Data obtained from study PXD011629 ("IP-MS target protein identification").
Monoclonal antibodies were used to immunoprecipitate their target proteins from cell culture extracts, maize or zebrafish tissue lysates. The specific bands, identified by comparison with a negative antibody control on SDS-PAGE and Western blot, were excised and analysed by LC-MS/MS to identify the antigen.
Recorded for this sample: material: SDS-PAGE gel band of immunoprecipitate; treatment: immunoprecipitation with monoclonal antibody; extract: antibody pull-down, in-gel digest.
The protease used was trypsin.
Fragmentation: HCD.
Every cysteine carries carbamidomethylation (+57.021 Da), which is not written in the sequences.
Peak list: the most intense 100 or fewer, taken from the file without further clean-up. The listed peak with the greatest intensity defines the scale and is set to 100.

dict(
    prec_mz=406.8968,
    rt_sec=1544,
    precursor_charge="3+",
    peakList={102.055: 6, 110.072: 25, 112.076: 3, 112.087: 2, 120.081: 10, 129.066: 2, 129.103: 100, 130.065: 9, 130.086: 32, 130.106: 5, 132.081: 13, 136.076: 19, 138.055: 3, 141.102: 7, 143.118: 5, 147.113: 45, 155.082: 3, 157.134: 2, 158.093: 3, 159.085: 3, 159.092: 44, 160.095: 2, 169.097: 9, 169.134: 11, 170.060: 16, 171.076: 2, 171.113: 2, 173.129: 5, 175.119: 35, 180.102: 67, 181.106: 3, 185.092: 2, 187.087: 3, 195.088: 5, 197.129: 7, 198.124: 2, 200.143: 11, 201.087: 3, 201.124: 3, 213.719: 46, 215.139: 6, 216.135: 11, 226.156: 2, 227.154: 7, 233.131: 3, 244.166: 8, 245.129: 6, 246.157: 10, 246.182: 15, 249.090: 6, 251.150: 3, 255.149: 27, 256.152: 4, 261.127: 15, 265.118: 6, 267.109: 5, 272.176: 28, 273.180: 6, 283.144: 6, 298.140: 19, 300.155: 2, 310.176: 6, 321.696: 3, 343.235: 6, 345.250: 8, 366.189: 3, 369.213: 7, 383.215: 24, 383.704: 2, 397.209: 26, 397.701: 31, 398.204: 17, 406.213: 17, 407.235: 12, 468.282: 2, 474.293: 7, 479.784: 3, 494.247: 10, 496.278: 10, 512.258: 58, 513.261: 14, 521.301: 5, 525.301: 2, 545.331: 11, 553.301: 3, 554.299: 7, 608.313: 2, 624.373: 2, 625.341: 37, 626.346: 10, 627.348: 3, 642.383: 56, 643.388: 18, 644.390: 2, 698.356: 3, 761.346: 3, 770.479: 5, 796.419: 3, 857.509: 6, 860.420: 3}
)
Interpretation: LM[+15.9949]TSKPAEVVK (confident, 99%)
PTMs: oxidation on M2 | Molecular formula: C53H95N13O17S | Calculated monoisotopic mass: 1217.6690 Da | Explained intensity: 30% | Bonds covered: 10 of 10 | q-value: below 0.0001 | Source protein: Integrator complex subunit 4 (INTS4, Q96HW7) | Protein positions: 787-797 | Protein's organism: Homo sapiens | Stretches of unproven order: none
Ions assigned:
y1-H2O	129.103
y6	642.383
y1	147.113
y1-NH3	130.086
y6 13C	643.388
y2	246.182
b2	261.127
y5	545.331
y3	345.250
b2-CH4SO	197.129
y4	474.293
E immonium	102.055
y8	857.509
y3++	173.129
y10-CH4SO++	521.301
y1-H2O 13C	130.106
y7	770.479
y6++	321.696
a2	233.131
y9++	479.784
y10++	553.301
y6-H2O	624.373
y6 13C2	644.390